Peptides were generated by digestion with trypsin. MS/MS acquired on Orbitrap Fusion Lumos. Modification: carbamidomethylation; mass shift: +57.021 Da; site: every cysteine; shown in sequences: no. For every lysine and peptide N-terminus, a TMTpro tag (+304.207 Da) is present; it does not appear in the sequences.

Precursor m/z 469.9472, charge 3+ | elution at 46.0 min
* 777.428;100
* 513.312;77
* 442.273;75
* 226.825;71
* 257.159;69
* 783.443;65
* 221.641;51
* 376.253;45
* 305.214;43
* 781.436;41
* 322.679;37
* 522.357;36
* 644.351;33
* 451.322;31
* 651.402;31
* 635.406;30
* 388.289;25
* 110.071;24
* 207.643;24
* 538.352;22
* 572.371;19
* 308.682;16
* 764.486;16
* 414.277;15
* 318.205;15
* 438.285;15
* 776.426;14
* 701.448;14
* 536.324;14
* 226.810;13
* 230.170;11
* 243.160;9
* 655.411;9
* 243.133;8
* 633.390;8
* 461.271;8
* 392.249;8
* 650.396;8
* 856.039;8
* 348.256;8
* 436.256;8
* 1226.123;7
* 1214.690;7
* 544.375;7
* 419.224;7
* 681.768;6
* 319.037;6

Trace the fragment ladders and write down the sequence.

Converting the precursor at m/z 469.9472 (3+) to neutral mass gives 1406.820 Da.

We read the y series from the C-terminus, starting from water plus a proton (19.018):
y2 522.357: +503.339 = perhaps A + K(+304.21) (order unknown)
y3 651.402: +129.045 = E
y4 764.486: +113.084 = L/I
MH+ exceeds the last y ion by 643.34, corresponding to a gap, left open

b series, N-terminal end first, starting from the mass of a proton (1.007):
b1 442.273: +441.266 = H with the terminal +304.21
b2 513.312: +71.039 = A
b3 644.351: +131.039 = M

Sequence with mass gaps: HAMLE(503.339 Da). I and L are not distinguished.

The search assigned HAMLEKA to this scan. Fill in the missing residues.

503.339 Da is K(tmtpro)A, whose residues add up to 503.339.
Peptide mass: 1406.820 Da (calculated).

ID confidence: near certain
Assignments: 110.071 imm(H) | 221.641 b1^2 | 257.159 b2^2 | 305.214 tag ion | 322.679 b3^2 | 414.277 a1 | 442.273 b1 | 513.312 b2 | 522.357 y2 | 633.390 y3-H2O | 644.351 b3 | 651.402 y3 | 764.486 y4